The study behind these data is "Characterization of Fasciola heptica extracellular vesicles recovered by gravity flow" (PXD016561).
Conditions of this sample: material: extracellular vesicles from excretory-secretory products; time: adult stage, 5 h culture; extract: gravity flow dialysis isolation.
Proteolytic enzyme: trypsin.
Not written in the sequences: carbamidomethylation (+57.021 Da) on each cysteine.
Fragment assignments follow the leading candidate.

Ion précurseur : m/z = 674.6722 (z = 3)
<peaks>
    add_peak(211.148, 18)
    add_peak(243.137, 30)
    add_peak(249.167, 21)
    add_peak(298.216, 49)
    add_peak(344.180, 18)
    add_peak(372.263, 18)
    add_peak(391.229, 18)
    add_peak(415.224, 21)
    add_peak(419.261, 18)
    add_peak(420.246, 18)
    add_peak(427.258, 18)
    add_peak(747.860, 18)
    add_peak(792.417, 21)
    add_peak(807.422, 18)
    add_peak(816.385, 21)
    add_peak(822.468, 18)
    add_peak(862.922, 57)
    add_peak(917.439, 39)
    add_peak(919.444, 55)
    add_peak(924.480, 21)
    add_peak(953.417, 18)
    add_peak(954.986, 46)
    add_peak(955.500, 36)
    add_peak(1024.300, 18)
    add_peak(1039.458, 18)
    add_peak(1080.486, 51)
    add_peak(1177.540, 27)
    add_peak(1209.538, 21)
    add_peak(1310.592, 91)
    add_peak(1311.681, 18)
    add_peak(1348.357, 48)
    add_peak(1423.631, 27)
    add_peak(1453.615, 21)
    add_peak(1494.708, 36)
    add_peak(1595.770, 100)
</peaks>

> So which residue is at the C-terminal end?
It is arginine (R).

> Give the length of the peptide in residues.
The peptide is 17 residues long.

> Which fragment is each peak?
816.385 (y6), 917.439 (y7 +T), 1080.486 (y8 +Y), 1209.538 (y9 +E), 1310.592 (y10 +T), 1494.708 (y12 +AI), 747.860 (y12^2+), 1595.770 (y13 +T), 862.922 (y14^2+ +E), 919.444 (y15^2+ +L), 298.216 (b3 +LAL), 427.258 (b4 +E), 243.137 (internal-LE), 344.180 (internal-LET), 415.224 (internal-ALET)

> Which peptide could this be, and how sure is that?
LALETAITEYTMEHFPR - confident

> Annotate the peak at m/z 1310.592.
m/z 1310.592 is due to y10, that is, the last 10 residues (TEYTMEHFPR), charge 1+.

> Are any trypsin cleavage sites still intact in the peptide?
No.

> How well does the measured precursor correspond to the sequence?
The m/z calculates to 674.6715, so the error is +1.0 ppm.

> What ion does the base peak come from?
The ion y13 accounts for m/z 1595.770: the last 13 residues (TAITEYTMEHFPR), charge 1+.